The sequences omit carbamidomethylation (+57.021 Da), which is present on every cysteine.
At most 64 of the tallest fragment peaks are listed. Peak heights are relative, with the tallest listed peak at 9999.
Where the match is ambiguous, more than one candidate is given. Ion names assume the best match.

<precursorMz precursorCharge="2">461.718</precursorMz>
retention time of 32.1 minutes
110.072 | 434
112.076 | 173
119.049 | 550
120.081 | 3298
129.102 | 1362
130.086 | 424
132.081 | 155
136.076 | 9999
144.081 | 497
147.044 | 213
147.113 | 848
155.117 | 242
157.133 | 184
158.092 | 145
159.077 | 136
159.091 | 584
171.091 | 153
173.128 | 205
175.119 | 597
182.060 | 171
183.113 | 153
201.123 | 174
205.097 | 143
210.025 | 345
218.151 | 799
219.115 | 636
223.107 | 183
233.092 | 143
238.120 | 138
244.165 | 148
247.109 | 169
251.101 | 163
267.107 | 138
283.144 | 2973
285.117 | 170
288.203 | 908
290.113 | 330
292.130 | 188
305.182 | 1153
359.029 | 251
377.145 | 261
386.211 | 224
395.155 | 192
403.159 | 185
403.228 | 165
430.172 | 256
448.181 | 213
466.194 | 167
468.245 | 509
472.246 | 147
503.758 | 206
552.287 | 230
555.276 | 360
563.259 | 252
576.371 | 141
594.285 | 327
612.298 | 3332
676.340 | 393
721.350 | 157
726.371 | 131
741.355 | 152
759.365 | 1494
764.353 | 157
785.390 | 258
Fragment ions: 120.081 imm(F), 129.102 y1-H2O, 130.086 y1-NH3, 136.076 imm(Y), 147.113 y1, 159.077 int SA, 201.123 y2-NH3, 205.097 int FG, 218.151 y2, 223.107 int SY-CO, 233.092 int SY-H2O, 251.101 int SY, 283.144 a2, 292.130 int FGS, 305.182 y3, 395.155 int GSYS, 468.245 y4, 555.276 y5, 594.285 y6-H2O, 612.298 y6, 741.355 y7-H2O, 759.365 y7
Rank 1: YFGSYSAK (99%)
Modifications: none; Chemical formula: C44H59N9O13; Cleavages seen: 7 of 7; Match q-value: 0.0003; Precursor neutral mass: 921.421 Da; Residues the ladder does not order: none

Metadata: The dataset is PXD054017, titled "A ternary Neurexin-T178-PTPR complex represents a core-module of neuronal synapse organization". The study's record names Mus musculus and Rattus norvegicus. The peptides come from proteins digested with trypsin.